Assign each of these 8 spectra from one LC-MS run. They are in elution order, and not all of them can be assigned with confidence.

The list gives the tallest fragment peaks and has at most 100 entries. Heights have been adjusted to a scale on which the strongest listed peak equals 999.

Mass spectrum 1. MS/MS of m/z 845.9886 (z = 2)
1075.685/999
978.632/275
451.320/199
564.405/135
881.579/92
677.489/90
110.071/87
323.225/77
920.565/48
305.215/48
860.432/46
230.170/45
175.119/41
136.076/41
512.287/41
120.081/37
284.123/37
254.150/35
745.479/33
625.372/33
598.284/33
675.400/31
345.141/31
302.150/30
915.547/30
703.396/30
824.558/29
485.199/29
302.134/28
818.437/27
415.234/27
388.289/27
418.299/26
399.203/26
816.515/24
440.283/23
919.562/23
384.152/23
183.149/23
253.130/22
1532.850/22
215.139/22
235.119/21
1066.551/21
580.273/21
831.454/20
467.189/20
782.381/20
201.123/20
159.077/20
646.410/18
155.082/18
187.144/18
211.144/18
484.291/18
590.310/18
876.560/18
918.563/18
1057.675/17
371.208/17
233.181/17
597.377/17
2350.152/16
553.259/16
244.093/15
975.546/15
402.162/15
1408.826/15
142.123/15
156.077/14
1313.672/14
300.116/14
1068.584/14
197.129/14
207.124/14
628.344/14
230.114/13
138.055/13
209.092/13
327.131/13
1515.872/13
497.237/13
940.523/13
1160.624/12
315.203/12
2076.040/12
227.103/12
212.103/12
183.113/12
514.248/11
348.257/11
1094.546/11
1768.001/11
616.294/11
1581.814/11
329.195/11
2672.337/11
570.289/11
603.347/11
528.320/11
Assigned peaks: 120.081 immonium F, 155.082 internal PG, 159.077 internal TG, 187.144 a(2), 197.129 b(2)-H2O, 212.103 internal TGA-H2O, 215.139 b(2), 230.114 internal TGA, 244.093 internal GAD, 254.150 b(3)-H2O, 302.150 internal PGF, 305.215 tag ion, 345.141 internal TGAD, 399.203 internal PPGF, 415.234 internal PGFL, 451.320 y(1), 497.237 b(6)-H2O, 512.287 internal PPGFL, 528.320 internal PGFLL, 564.405 y(2), 598.284 b(7)-H2O, 616.294 b(7), 625.372 internal PPGFLL, 677.489 y(3), 824.558 y(4), 881.579 y(5), 978.632 y(6), 1075.685 y(7)
Candidates, best first: {"LTGADGTPPGFLLK(tmtpro)": "secure, 99%"}
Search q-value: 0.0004

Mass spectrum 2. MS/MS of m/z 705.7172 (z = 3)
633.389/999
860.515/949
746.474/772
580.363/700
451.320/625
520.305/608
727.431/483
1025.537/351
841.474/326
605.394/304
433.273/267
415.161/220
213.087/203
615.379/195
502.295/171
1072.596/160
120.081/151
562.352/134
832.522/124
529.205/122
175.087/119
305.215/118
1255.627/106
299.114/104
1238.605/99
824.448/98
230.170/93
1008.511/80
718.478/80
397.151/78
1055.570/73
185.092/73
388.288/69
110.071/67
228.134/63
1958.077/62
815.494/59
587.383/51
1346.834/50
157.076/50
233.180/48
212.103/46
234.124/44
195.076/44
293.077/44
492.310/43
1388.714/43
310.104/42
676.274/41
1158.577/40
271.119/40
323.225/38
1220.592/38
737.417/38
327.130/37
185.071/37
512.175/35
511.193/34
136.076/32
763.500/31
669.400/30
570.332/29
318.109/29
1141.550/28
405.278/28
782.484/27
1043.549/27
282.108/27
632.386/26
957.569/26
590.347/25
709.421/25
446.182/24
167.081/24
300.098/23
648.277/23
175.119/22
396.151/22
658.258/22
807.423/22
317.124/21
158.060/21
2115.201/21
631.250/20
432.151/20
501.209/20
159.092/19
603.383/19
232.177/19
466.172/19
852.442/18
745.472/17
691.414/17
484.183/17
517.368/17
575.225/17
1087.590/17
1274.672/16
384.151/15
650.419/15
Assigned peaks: 120.081 immonium F, 159.092 immonium W, 185.092 internal PD-CO, 212.103 internal NP, 213.087 internal PD, 228.134 internal IN, 305.215 tag ion, 317.124 internal W(ox)N, 318.109 internal DW(ox), 327.130 internal NPD, 405.278 a(1), 415.161 internal PDW(ox), 432.151 internal DW(ox)N, 433.273 b(1), 451.320 y(1), 492.310 a(2), 502.295 b(2)-H2O, 520.305 b(2), 529.205 internal NPDW(ox), 562.352 y(2)-H2O, 580.363 y(2), 605.394 a(3), 615.379 b(3)-H2O, 633.389 b(3), 676.274 internal PDW(ox)NF, 709.421 y(3)-H2O, 718.478 a(4), 727.431 y(3), 746.474 b(4), 824.448 y(4)-NH3, 832.522 a(5), 841.474 y(4), 860.515 b(5), 957.569 b(6), 1025.537 y(5)-H2O, 1043.549 y(5), 1055.570 b(7)-NH3, 1072.596 b(7), 1141.550 y(6)-NH3, 1158.577 y(6), 1238.605 y(7)-NH3, 1255.627 y(7), 1274.672 b(8), 1388.714 b(9)
Candidates, best first: {"(tmtpro)-QSIINPDW(ox)NFEK(tmtpro)": "probable, 90%"}
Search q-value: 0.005

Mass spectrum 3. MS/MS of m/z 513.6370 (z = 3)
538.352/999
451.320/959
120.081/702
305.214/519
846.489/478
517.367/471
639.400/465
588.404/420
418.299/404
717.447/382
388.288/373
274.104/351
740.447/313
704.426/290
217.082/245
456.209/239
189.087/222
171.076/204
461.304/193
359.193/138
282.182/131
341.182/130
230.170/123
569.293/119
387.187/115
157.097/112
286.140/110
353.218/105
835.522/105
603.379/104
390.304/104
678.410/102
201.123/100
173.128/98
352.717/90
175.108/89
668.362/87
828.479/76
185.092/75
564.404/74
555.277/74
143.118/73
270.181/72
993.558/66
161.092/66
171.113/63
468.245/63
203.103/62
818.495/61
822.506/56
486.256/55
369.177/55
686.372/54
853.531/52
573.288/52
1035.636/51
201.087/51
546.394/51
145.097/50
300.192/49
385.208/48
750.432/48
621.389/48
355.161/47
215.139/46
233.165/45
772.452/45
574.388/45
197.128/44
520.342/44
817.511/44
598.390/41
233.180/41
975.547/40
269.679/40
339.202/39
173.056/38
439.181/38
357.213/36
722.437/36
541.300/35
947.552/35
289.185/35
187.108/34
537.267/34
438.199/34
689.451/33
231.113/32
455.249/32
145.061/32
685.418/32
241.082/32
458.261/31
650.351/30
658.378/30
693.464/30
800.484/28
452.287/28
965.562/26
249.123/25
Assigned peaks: 189.087 a(2), 217.082 b(2), 269.679 y(2)^2, 270.181 internal GLV, 274.104 b(3), 282.182 internal LVS-H2O, 286.140 internal DGL, 300.192 internal LVS, 305.214 tag ion, 357.213 internal GLVS, 359.193 a(4), 369.177 b(4)-H2O, 385.208 internal DGLV, 387.187 b(4), 451.320 y(1), 458.261 a(5), 468.245 b(5)-H2O, 486.256 b(5), 520.342 y(2)-H2O, 538.352 y(2), 555.277 b(6)-H2O, 573.288 b(6), 621.389 y(3)-H2O, 639.400 y(3), 658.378 a(7), 668.362 b(7)-H2O, 686.372 b(7), 722.437 y(4)-H2O, 740.447 y(4), 835.522 y(5)-H2O, 853.531 y(5), 1035.636 y(7)-H2O
Candidates, best first: {"TDGLVSLLTTSK(tmtpro)": "secure, 99%"}
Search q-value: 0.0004

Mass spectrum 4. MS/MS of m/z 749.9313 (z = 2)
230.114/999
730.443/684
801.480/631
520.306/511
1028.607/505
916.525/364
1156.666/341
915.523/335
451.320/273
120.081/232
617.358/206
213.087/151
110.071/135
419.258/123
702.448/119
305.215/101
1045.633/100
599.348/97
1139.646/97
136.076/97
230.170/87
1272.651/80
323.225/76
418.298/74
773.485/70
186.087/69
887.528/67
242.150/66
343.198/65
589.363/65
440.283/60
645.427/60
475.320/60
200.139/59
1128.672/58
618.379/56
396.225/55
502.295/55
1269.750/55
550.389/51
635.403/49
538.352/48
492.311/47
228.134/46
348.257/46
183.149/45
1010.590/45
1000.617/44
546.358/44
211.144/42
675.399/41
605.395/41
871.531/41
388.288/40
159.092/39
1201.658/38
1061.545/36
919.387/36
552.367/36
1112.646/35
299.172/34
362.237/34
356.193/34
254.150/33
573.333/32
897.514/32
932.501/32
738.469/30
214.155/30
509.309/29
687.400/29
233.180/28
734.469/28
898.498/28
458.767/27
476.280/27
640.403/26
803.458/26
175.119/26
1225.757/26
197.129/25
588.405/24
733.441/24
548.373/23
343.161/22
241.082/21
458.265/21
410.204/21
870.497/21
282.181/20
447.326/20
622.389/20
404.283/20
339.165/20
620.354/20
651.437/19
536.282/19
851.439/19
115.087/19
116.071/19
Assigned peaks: 183.149 internal PL-CO, 186.087 internal AN, 200.139 internal NL-CO, 211.144 internal PL, 213.087 y(2)-NH3, 214.155 internal LQ-CO, 228.134 internal NL, 230.114 y(2), 242.150 internal LQ, 282.181 internal PLA, 299.172 internal LAN, 305.215 tag ion, 343.198 y(3), 356.193 internal NLQ, 396.225 internal PLAN, 419.258 b(1), 492.311 a(2), 502.295 b(2)-H2O, 509.309 internal PLANL, 520.306 b(2), 589.363 a(3), 599.348 b(3)-H2O, 617.358 b(3), 702.448 a(4), 730.443 b(4), 773.485 a(5), 801.480 b(5), 887.528 a(6), 897.514 b(6)-H2O, 898.498 b(6)-NH3, 915.523 b(6), 916.525 b(6) isotope, 1000.617 a(7), 1010.590 b(7)-H2O, 1028.607 b(7), 1128.672 a(8), 1139.646 b(8)-NH3, 1156.666 b(8), 1269.750 b(9)
Candidates, best first: {"(tmtpro)-NTPLANLQIPN": "secure, 99%"}
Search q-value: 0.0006

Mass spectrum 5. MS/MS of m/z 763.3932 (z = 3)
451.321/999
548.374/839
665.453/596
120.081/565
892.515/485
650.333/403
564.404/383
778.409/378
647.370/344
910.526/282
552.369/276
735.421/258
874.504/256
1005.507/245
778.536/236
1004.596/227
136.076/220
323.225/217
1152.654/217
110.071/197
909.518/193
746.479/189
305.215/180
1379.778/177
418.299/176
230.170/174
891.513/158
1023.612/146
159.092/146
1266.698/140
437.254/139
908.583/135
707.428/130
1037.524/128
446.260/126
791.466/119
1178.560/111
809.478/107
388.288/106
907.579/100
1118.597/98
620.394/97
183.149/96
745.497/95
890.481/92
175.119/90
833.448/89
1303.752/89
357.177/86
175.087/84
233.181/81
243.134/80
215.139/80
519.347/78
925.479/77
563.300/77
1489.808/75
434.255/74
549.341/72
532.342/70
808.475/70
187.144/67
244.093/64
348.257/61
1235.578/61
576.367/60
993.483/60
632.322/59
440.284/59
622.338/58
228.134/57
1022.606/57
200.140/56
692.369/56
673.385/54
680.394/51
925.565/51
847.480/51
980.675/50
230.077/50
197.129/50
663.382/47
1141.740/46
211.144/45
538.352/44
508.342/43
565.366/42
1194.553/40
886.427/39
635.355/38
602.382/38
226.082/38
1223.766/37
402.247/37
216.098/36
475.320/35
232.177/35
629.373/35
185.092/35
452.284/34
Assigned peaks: 120.081 immonium F, 175.119 y(1), 305.215 tag ion, 402.247 y(3), 418.299 b(1), 549.341 b(2), 629.373 y(5), 663.382 b(3), 778.409 b(4), 890.481 y(7), 925.479 b(5), 1005.507 y(8), 1118.597 y(9)
Candidates, best first: {"(tmtpro)-LMNDFSSALN(deam)NFQVVQR": "probable, 85%"}
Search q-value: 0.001

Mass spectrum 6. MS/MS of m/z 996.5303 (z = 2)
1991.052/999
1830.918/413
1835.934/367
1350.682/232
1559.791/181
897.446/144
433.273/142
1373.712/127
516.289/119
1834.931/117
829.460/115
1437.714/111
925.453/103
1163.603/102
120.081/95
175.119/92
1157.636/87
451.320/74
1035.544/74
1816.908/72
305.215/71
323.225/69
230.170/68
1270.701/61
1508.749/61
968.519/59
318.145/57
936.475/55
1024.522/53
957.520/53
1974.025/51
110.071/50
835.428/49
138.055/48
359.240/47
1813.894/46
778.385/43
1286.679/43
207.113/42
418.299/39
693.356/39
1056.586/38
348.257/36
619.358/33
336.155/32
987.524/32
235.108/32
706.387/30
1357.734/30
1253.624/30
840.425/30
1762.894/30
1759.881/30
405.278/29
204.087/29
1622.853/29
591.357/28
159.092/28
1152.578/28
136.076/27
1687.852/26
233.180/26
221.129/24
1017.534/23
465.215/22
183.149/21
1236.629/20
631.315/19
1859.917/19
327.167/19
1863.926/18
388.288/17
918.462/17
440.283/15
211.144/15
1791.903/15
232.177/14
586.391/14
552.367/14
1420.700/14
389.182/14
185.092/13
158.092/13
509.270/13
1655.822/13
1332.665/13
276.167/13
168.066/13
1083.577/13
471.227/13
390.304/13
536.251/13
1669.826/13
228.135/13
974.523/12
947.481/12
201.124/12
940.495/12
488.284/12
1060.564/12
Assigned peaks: 158.092 y(1)-NH3, 159.092 immonium W, 175.119 y(1), 305.215 tag ion, 359.240 y(3), 405.278 a(1), 433.273 b(1), 471.227 internal PIME, 488.284 y(4), 591.357 a(2), 619.358 b(2), 706.387 b(3), 829.460 y(7), 835.428 b(4), 918.462 b(5)-H2O, 936.475 b(5), 940.495 y(8)-NH3, 957.520 y(8), 987.524 precursor-H2O^2, 1017.534 b(6)-H2O, 1035.544 b(6), 1056.586 y(9), 1157.636 y(10), 1163.603 b(7), 1286.679 y(11), 1559.791 y(13)
Candidates, best first: {"(tmtpro)-QWSETVQPIMEALR": "secure, 99%"}
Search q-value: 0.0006

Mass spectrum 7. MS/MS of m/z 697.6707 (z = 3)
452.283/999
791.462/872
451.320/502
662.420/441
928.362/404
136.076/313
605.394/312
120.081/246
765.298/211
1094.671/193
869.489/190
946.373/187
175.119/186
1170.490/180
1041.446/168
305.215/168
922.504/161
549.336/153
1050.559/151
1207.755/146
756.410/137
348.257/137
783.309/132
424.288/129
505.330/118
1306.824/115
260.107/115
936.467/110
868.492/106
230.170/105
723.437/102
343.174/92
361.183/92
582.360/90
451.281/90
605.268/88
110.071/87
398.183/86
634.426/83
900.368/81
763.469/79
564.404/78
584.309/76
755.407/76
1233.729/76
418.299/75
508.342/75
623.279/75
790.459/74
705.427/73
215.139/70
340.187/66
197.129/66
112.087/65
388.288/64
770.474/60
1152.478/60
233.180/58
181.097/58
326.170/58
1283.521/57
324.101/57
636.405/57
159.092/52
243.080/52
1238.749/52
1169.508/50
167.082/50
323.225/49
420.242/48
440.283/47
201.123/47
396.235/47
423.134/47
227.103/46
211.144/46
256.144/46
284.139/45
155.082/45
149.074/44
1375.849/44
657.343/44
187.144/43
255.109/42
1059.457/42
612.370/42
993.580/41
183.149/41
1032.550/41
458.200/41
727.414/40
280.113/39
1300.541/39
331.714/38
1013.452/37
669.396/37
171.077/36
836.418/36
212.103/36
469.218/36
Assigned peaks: no ion series assigned
Candidates, best first: no confident match

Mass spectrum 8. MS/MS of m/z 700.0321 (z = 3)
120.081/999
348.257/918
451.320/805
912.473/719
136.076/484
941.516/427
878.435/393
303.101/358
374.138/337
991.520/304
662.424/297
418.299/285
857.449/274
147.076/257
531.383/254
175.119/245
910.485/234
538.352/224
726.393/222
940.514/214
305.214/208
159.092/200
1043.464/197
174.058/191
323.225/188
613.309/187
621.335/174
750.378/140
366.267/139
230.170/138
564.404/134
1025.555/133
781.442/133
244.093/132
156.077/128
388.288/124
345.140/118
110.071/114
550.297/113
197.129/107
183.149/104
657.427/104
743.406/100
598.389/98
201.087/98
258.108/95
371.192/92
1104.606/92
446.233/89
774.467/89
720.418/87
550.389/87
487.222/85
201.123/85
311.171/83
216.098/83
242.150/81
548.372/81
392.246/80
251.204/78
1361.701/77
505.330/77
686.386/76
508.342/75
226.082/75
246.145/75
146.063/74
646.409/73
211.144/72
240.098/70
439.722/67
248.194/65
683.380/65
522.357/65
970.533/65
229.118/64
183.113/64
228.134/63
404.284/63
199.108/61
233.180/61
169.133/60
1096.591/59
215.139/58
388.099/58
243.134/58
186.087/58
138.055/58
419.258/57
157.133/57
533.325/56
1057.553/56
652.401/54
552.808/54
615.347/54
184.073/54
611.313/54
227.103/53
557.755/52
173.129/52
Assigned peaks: 136.076 immonium Y, 147.076 y(1), 228.134 y(2)-H2O, 229.118 y(2)-NH3, 246.145 y(2), 305.214 tag ion, 419.258 b(1), 550.297 b(2), 621.335 b(3), 750.378 b(4), 878.435 b(5), 991.520 b(6), 1104.606 b(7), 1361.701 b(9)
Candidates, best first: {"(tmtpro)-NMAEQIIQEIYSQVQ": "probable, 90%"}
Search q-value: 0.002

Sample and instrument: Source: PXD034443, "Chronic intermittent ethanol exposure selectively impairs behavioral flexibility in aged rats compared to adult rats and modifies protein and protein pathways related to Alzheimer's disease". The sample was sourced from Rattus norvegicus. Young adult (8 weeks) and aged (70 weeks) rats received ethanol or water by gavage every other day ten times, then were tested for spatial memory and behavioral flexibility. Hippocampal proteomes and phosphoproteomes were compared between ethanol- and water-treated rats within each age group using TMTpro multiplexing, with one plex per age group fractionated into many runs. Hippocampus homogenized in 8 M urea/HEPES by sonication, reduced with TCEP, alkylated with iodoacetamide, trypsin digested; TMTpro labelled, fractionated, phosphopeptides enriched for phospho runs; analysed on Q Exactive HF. Conditions of this sample: material: hippocampus; time: young adult (8 weeks old at start); tmt mix: ethanol gavage and water gavage rats; fraction: 6. Protein cleavage by trypsin. MS used: Q Exactive HF.